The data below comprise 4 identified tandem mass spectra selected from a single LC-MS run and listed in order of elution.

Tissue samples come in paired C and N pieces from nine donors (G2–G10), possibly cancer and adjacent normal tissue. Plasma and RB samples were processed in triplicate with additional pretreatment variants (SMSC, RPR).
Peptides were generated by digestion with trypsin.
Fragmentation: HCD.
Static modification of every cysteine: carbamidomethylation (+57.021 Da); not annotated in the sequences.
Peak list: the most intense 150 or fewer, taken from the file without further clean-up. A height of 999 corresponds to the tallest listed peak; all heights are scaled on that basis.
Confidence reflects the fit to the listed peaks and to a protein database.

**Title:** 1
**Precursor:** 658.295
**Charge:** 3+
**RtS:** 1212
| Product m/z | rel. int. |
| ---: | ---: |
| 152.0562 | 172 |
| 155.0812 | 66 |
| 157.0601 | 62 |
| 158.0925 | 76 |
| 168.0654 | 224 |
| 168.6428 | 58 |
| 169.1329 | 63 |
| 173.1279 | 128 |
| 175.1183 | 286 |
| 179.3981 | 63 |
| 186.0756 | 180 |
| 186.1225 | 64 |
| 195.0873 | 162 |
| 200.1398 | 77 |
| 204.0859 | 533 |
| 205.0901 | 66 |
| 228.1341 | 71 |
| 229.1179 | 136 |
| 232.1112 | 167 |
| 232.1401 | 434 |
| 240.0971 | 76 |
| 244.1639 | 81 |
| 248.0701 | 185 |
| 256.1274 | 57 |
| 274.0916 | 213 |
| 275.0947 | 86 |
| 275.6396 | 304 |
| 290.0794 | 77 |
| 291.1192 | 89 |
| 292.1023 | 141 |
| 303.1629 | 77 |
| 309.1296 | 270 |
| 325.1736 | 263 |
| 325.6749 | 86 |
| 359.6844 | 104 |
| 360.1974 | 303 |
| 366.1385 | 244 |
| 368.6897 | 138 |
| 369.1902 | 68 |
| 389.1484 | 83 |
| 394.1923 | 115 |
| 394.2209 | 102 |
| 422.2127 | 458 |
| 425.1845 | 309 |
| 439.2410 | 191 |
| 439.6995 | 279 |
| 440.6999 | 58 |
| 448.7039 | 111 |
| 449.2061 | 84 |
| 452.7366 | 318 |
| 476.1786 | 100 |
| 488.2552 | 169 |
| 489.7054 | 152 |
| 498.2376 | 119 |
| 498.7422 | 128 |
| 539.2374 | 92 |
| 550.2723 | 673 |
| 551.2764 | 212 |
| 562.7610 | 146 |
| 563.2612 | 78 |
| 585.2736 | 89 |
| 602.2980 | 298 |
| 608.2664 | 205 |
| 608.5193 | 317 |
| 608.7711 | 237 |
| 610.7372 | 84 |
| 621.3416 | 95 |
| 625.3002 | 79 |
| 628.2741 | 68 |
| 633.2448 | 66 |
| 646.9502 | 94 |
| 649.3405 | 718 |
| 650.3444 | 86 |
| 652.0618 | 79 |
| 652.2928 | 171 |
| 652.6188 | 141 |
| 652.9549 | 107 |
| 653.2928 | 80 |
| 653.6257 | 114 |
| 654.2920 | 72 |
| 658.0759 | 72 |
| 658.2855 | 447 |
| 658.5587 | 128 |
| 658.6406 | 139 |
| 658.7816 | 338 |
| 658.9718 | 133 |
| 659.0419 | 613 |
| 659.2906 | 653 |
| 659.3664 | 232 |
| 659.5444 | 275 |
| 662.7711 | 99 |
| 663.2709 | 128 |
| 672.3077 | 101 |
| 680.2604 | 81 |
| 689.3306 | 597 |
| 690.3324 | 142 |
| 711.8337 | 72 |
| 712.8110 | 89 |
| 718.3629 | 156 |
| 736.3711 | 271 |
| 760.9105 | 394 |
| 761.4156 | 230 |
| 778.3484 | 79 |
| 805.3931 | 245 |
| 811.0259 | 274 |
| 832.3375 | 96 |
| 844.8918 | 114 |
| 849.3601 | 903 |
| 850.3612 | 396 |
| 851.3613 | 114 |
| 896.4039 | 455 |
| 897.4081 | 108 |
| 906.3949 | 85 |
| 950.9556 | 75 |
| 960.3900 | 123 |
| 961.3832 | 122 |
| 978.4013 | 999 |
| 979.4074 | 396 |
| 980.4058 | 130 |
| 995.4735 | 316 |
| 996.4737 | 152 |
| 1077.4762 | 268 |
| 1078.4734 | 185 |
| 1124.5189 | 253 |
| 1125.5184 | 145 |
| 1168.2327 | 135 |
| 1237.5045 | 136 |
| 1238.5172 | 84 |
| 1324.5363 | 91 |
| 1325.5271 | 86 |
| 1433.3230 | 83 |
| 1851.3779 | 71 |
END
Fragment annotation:
  158.0925 y1-NH3
  175.1183 y1
  195.0873 b2
  200.1398 NI-CO internal
  228.1341 NI internal
  229.1179 VE internal
  232.1401 y2
  248.0701 SC internal
  275.6396 b5(2+)
  290.0794 EC internal
  291.1192 b3-H2O
  292.1023 b3-NH3
  309.1296 b3
  325.1736 b6(2+)
  325.6749 b6(2+) M+1
  359.6844 b7-H2O(2+)
  360.1974 y3
  368.6897 b7(2+)
  369.1902 b7(2+) M+1
  389.1484 CVE internal
  394.2209 a4
  422.2127 b4
  425.1845 y7(2+)
  439.6995 b8-H2O(2+)
  448.7039 b8(2+)
  449.2061 b8(2+) M+1
  476.1786 SCVE internal
  488.2552 y4
  489.7054 y8(2+)
  498.2376 b9(2+)
  498.7422 b9(2+) M+1
  539.2374 y9(2+)
  550.2723 b5
  551.2764 b5 M+1
  562.7610 b10(2+)
  563.2612 b10(2+) M+1
  585.2736 y5-NH3
  602.2980 y5
  610.7372 y10-NH3(2+)
  621.3416 a6
  649.3405 b6
  650.3444 b6 M+1
  652.2928 precursor-H2O(3+)
  652.6188 precursor-NH3(3+)
  652.9549 precursor-NH3(3+) M+1
  653.2928 precursor-NH3(3+) M+2
  653.6257 precursor-NH3(3+) M+3
  662.7711 y11(2+)
  663.2709 y11(2+) M+1
  672.3077 y6-NH3
  689.3306 y6
  690.3324 y6 M+1
  718.3629 b7-H2O
  736.3711 b7
  832.3375 y7-NH3
  849.3601 y7
  850.3612 y7 M+1
  851.3613 y7 M+2
  896.4039 b8
  897.4081 b8 M+1
  960.3900 y8-H2O
  978.4013 y8
  979.4074 y8 M+1
  980.4058 y8 M+2
  995.4735 b9
  996.4737 b9 M+1
  1077.4762 y9
  1078.4734 y9 M+1
  1124.5189 b10
  1125.5184 b10 M+1
  1237.5045 y10
  1238.5172 y10 M+1
  1324.5363 y11
Candidates, best first: {"HGNIQVSCVECSNQQGR": "99%"}
Molecular formula: C76H125N29O29S2 | Matched intensity: 61% | Backbone bonds with an ion: 15 of 16 | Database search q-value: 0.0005 | Neutral mass: 1971.863 Da

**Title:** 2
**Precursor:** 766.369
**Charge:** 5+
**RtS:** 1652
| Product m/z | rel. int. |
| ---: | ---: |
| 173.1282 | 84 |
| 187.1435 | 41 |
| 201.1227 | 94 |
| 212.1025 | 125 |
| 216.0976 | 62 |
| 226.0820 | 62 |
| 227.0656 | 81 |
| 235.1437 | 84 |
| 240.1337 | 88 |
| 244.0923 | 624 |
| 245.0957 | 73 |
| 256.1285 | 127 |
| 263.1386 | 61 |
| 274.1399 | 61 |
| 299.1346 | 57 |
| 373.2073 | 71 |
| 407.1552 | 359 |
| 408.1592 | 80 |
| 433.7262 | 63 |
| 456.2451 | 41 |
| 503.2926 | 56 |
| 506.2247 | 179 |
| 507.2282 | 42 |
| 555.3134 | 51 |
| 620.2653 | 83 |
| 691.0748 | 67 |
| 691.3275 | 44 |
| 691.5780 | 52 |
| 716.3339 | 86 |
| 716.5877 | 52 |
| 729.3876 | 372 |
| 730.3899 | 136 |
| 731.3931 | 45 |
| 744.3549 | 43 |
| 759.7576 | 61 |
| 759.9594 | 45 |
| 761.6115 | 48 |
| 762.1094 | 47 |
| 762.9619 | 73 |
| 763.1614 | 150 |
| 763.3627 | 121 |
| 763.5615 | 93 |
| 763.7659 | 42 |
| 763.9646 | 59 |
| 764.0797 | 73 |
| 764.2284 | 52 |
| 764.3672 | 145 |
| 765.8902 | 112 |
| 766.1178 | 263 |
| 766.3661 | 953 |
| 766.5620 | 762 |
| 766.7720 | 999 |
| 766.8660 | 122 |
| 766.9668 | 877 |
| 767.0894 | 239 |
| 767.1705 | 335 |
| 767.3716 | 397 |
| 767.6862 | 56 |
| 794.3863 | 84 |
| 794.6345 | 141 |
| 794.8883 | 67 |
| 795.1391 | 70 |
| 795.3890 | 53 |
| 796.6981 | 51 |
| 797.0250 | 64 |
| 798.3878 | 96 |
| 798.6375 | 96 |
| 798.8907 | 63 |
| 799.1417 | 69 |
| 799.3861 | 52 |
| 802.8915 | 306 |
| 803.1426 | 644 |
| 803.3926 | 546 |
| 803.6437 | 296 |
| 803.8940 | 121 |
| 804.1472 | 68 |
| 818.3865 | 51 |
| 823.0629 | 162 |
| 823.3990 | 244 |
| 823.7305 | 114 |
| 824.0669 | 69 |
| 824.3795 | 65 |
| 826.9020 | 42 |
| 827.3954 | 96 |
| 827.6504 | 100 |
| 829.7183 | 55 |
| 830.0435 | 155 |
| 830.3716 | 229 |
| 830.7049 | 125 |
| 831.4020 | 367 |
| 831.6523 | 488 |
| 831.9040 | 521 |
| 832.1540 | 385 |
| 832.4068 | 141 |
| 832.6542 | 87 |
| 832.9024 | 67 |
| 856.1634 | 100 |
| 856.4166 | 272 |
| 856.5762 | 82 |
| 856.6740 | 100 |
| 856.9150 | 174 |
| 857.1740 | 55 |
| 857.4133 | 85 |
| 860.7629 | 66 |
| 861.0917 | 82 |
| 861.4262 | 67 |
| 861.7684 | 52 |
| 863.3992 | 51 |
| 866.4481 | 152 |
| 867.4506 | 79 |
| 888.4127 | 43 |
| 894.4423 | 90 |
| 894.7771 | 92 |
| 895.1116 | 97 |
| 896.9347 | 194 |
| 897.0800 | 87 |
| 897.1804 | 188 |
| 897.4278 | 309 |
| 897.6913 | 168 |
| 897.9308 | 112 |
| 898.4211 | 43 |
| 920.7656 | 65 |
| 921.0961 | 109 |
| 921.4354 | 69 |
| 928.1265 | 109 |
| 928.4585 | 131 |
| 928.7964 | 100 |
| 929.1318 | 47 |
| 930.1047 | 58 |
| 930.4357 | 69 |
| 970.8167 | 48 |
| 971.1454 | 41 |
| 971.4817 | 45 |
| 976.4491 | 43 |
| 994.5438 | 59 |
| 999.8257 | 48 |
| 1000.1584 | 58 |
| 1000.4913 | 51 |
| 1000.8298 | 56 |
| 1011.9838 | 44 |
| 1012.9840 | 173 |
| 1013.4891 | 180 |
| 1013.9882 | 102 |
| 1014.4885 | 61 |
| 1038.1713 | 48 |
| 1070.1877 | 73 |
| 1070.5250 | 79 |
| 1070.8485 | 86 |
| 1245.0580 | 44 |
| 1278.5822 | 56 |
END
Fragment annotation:
  216.0976 a2
  226.0820 b2-H2O
  227.0656 b2-NH3
  244.0923 b2
  245.0957 b2 M+1
  299.1346 PNS internal
  373.2073 TTLG internal
  407.1552 b3
  408.1592 b3 M+1
  433.7262 y7(2+)
  503.2926 y4
  506.2247 b4
  507.2282 b4 M+1
  620.2653 b5
  729.3876 y6
  730.3899 y6 M+1
  731.3931 y6 M+2
  762.9619 precursor-NH3(5+)
  763.1614 precursor-NH3(5+) M+1
  763.3627 precursor-NH3(5+) M+2
  763.5615 precursor-NH3(5+) M+3
  766.3661 precursor(5+)
  766.5620 precursor(5+) M+1
  823.0629 y21(3+)
  823.3990 y21(3+) M+1
  823.7305 y21(3+) M+2
  824.0669 y21(3+) M+3
  856.4166 y14(2+)
  856.9150 y14(2+) M+1
  857.4133 y14(2+) M+2
  860.7629 y22(3+)
  861.0917 y22(3+) M+1
  861.4262 y22(3+) M+2
  861.7684 y22(3+) M+3
  866.4481 y7
  867.4506 y7 M+1
  894.4423 y23(3+)
  894.7771 y23(3+) M+1
  895.1116 y23(3+) M+2
  928.1265 y24(3+)
  928.4585 y24(3+) M+1
  928.7964 y24(3+) M+2
  929.1318 y24(3+) M+3
  970.8167 y25(3+)
  971.1454 y25(3+) M+1
  971.4817 y25(3+) M+2
  994.5438 y8
  999.8257 y26(3+)
  1000.1584 y26(3+) M+1
  1000.4913 y26(3+) M+2
  1000.8298 y26(3+) M+3
  1012.9840 y17(2+)
  1013.4891 y17(2+) M+1
  1013.9882 y17(2+) M+2
  1014.4885 y17(2+) M+3
  1070.1877 y28(3+)
  1070.5250 y28(3+) M+1
Candidates, best first: {"DQYVNPNSQTTLGQEKPSEQEMSEIKHPETINR": "99%"}
Molecular formula: C160H255N47O60S | Matched intensity: 38% | Backbone bonds with an ion: 16 of 32 | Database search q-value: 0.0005 | Neutral mass: 3826.809 Da

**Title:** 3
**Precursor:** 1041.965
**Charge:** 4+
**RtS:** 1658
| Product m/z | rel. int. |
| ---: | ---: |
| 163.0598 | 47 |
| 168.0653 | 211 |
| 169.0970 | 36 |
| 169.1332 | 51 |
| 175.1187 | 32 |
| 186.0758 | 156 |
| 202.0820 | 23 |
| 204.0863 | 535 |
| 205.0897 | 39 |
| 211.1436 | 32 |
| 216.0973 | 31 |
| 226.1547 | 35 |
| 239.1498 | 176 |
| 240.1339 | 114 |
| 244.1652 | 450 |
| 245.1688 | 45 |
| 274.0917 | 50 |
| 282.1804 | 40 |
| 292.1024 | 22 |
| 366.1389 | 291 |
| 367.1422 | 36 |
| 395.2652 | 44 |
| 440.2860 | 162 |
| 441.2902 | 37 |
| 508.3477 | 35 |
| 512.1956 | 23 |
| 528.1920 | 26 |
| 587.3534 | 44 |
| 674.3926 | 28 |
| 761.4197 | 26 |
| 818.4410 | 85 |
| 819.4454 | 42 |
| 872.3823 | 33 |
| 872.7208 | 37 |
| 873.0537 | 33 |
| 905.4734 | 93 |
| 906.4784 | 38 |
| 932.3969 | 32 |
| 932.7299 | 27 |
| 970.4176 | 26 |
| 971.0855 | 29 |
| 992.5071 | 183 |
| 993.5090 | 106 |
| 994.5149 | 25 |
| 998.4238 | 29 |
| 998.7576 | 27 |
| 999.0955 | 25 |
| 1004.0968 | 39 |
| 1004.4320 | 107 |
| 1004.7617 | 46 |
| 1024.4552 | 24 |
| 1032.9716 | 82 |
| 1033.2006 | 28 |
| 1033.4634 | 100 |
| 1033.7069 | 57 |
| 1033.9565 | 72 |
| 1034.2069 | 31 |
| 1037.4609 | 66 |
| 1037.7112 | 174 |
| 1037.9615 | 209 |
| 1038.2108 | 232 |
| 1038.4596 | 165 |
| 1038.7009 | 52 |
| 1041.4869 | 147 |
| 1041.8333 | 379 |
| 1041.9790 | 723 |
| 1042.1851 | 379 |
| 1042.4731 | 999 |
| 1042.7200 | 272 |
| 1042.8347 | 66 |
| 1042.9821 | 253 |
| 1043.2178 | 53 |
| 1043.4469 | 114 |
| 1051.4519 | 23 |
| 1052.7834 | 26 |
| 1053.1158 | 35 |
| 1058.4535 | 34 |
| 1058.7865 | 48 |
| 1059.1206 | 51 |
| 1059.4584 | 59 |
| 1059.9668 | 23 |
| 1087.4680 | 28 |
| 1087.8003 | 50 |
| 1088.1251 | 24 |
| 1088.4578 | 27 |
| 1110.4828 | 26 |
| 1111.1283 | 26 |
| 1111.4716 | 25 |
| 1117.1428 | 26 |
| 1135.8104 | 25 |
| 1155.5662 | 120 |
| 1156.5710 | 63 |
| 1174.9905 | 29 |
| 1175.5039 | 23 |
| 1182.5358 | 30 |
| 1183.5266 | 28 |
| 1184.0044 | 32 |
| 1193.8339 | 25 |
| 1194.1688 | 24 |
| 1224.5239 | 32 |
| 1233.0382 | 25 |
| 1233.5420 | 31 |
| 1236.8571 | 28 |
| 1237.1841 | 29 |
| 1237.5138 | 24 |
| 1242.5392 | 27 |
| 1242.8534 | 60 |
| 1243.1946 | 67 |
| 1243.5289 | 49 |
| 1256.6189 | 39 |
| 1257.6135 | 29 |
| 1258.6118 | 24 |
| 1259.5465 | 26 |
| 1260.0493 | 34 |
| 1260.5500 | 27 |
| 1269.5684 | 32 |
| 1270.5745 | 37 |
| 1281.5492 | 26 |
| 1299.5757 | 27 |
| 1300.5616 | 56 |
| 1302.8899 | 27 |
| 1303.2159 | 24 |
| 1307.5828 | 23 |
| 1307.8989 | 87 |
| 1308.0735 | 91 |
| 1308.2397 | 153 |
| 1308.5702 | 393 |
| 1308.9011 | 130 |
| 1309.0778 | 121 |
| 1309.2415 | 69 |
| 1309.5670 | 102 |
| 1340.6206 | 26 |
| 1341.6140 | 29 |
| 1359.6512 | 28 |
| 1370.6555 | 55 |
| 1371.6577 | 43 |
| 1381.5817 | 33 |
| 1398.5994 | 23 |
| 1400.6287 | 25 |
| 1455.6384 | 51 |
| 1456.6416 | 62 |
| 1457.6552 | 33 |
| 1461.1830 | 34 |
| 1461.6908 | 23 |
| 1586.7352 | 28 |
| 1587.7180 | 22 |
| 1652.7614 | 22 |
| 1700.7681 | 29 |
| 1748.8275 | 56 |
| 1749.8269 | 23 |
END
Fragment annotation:
  169.0970 b3-NH3(2+)
  202.0820 NS internal
  216.0973 NT internal
  226.1547 y2-H2O
  239.1498 b2-H2O
  240.1339 b2-NH3
  244.1652 y2
  245.1688 y2 M+1
  440.2860 y4
  441.2902 y4 M+1
  587.3534 y5
  674.3926 y6
  761.4197 y7
  818.4410 y8
  819.4454 y8 M+1
  905.4734 y9
  906.4784 y9 M+1
  932.3969 b25(3+)
  932.7299 b25(3+) M+1
  970.4176 b26(3+)
  992.5071 y10
  993.5090 y10 M+1
  994.5149 y10 M+2
  1004.0968 b27(3+)
  1004.4320 b27(3+) M+1
  1004.7617 b27(3+) M+2
  1024.4552 y19(2+)
  1037.4609 precursor-H2O(4+)
  1037.7112 precursor-NH3(4+)
  1037.9615 precursor-NH3(4+) M+1
  1038.2108 precursor-NH3(4+) M+2
  1038.4596 precursor-NH3(4+) M+3
  1058.4535 b28(3+)
  1058.7865 b28(3+) M+1
  1059.1206 b28(3+) M+2
  1059.4584 b28(3+) M+3
  1087.4680 b29(3+)
  1087.8003 b29(3+) M+1
  1088.1251 b29(3+) M+2
  1088.4578 b29(3+) M+3
  1155.5662 y11
  1156.5710 y11 M+1
  1174.9905 b21-NH3(2+)
  1224.5239 b22-NH3(2+)
  1233.0382 b22(2+)
  1233.5420 b22(2+) M+1
  1242.5392 b34(3+)
  1256.6189 y12
  1257.6135 y12 M+1
  1258.6118 y12 M+2
  1259.5465 b12-NH3
  1260.5500 b12-NH3 M+1
  1281.5492 b23-NH3(2+)
  1307.8989 b36(3+)
  1308.2397 b36(3+) M+1
  1308.5702 b36(3+) M+2
  1308.9011 b36(3+) M+3
  1370.6555 y13
  1371.6577 y13 M+1
  1586.7352 y15
  1587.7180 b15
  1700.7681 b16
Candidates, best first: {"QKPATETSM[Oxidation]NTASHSLCEQTM[Oxidation]VNSENTYSSGSSFPVPK": "90%"}
Molecular formula: C171H270N48O67S3 | Matched intensity: 39% | Backbone bonds with an ion: 16 of 37 | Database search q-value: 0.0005 | Neutral mass: 4163.831 Da

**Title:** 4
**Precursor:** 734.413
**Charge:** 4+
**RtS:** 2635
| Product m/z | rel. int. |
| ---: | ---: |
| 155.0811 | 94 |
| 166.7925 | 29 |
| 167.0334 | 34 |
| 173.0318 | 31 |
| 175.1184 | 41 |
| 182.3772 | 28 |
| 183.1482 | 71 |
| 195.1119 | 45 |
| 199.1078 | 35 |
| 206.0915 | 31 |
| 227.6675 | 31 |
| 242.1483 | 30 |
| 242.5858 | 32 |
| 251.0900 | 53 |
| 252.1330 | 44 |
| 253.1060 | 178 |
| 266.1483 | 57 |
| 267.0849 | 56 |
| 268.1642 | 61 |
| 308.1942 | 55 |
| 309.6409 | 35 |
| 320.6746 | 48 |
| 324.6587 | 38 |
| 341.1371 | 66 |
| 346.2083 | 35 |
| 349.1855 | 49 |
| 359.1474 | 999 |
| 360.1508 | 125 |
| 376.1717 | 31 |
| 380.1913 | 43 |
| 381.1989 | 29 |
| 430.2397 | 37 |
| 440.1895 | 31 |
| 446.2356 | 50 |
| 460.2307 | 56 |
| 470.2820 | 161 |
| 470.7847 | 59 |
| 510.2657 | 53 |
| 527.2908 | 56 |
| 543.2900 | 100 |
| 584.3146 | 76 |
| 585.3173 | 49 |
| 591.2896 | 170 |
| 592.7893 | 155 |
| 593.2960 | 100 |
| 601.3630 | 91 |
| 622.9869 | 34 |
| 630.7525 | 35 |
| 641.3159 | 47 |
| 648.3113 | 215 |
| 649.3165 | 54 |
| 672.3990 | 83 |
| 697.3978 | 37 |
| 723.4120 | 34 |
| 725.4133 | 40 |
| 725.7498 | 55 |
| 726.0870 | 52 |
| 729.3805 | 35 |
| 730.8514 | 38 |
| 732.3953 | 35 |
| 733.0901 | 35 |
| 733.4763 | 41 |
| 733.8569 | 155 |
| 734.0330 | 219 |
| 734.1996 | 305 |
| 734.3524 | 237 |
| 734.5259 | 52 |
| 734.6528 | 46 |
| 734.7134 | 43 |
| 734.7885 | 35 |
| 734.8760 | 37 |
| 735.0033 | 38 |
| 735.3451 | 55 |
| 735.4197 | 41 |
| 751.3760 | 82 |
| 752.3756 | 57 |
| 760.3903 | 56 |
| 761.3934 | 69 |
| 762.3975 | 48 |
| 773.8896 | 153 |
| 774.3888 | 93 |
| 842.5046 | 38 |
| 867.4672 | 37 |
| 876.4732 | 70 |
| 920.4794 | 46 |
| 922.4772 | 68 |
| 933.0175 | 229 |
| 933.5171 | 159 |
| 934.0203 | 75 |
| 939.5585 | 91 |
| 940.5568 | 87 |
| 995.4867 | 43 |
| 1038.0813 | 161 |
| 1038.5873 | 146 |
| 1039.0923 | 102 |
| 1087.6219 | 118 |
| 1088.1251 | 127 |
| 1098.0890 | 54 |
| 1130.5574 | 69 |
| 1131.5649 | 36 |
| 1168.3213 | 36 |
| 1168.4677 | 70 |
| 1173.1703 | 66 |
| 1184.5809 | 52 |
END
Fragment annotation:
  175.1184 y1
  268.1642 LGP internal
  324.6587 y6(2+)
  430.2397 y4-CH4SO
  527.2908 y10-NH3(2+)
  584.3146 y6-CH4SO
  585.3173 y6-CH4SO M+1
  591.2896 y5
  648.3113 y6
  649.3165 y6 M+1
  697.3978 y7-CH4SO
  725.4133 b19(3+)
  725.7498 b19(3+) M+1
  726.0870 b19(3+) M+2
  761.3934 y7
  762.3975 y7 M+1
  867.4672 b15-H2O(2+)
  876.4732 b15(2+)
  933.0175 b16(2+)
  933.5171 b16(2+) M+1
  934.0203 b16(2+) M+2
  1038.0813 b18(2+)
  1038.5873 b18(2+) M+1
  1039.0923 b18(2+) M+2
  1087.6219 b19(2+)
  1088.1251 b19(2+) M+1
Candidates, best first: {"KIVGAMVQIITYRDYLPLVLGPTAM[Oxidation]R": "90%"}
Molecular formula: C134H224N34O35S2 | Matched intensity: 27% | Backbone bonds with an ion: 7 of 25 | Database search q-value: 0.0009 | Neutral mass: 2933.623 Da